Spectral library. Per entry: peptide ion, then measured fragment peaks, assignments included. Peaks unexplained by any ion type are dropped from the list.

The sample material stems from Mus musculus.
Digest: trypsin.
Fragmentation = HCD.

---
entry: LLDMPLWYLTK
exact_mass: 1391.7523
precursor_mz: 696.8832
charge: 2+
msms:
  104.053: 15  # immonium M
  129.102: 13  # y1-H2O
  130.086: 4  # y1-NH3
  136.076: 14  # immonium Y
  147.113: 5  # y1
  199.180: 100  # a2
  201.124: 5  # internal LD-CO
  211.144: 5  # internal PL
  227.175: 42  # b2
  229.118: 7  # internal LD
  248.161: 5  # y2
  342.202: 95  # b3
  361.244: 6  # y3
  397.222: 14  # internal PLW
  457.211: 4  # internal LDMP
  460.766: 6  # y7 2+
  524.308: 21  # y4
  560.287: 15  # internal PLWY
  673.373: 13  # internal PLWYL
  710.390: 13  # y5
  823.473: 6  # y6
  920.525: 89  # y7
  1051.566: 21  # y8
  1166.592: 69  # y9
  1279.686: 5  # y10
Certainty: very strong, 99%

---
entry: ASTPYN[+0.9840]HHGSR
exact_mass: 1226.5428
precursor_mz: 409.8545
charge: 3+
msms:
  157.108: 4  # y1-H2O
  159.076: 16  # b2
  161.092: 5  # internal ST-CO
  171.076: 6  # internal ST-H2O
  175.119: 43  # y1
  181.097: 5  # internal TP-H2O
  189.086: 5  # internal ST
  199.107: 5  # internal TP
  228.619: 35  # y4 2+
  242.113: 8  # b3-H2O
  262.151: 5  # y2
  297.148: 52  # y5 2+
  319.173: 40  # y3
  323.483: 40  # y8 3+
  345.657: 17  # y6-H2O 2+
  354.663: 23  # y6 2+
  376.152: 14  # internal PYN[+0.9840]
  427.188: 22  # y7-H2O 2+
  436.193: 41  # y7 2+
  456.230: 47  # y4
  475.715: 40  # y8-H2O 2+
  484.720: 100  # y8 2+
  593.288: 40  # y5
  708.315: 44  # y6
  871.384: 23  # y7
  968.429: 5  # y8
Certainty: very strong, 99%